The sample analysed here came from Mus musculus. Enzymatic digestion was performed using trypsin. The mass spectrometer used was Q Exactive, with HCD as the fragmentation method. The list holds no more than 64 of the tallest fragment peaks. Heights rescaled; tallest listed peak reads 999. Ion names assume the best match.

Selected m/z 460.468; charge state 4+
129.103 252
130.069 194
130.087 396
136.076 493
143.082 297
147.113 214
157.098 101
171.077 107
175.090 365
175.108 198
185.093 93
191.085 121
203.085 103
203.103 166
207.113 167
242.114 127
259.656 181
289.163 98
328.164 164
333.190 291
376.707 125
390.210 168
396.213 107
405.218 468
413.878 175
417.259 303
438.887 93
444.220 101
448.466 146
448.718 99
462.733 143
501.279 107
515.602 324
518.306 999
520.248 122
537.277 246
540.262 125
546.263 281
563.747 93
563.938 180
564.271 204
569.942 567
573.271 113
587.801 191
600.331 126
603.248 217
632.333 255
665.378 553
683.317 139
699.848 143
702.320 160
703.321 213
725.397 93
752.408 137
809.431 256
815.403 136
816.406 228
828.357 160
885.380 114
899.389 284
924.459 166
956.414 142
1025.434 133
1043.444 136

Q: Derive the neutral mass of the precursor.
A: The m/z less the proton mass (1.00728), all multiplied by 4, is 1837.843 Da.

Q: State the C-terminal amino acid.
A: Residue: lysine (K).

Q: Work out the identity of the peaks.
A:
m/z 147.113: y1 +K
m/z 417.259: y3 +NR
m/z 518.306: y4 +T
m/z 259.656: y4 2+
m/z 665.378: y5 +F
m/z 333.190: y5 2+
m/z 752.408: y6 +S
m/z 376.707: y6 2+
m/z 809.431: y7 +G
m/z 405.218: y7 2+
m/z 924.459: y8 +D
m/z 462.733: y8 2+
m/z 546.263: y13 3+
m/z 569.942: y14 3+ +A
m/z 203.085: b2 +MA
m/z 129.103: y1-H2O
m/z 130.087: y1-NH3
m/z 501.279: y4-NH3
m/z 396.213: y7-H2O 2+
m/z 175.090: a2
m/z 136.076: immonium Y

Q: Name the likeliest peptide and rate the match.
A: MAYREYTDGSFTNRK - 99%

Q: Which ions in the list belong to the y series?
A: y1, y3, y4, y5, y6, y7, y8, y13 and y14.

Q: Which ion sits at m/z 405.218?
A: That peak, m/z 405.218, is y7 2+: the last 7 residues (GSFTNRK), charge 2+.

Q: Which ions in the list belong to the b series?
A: b2.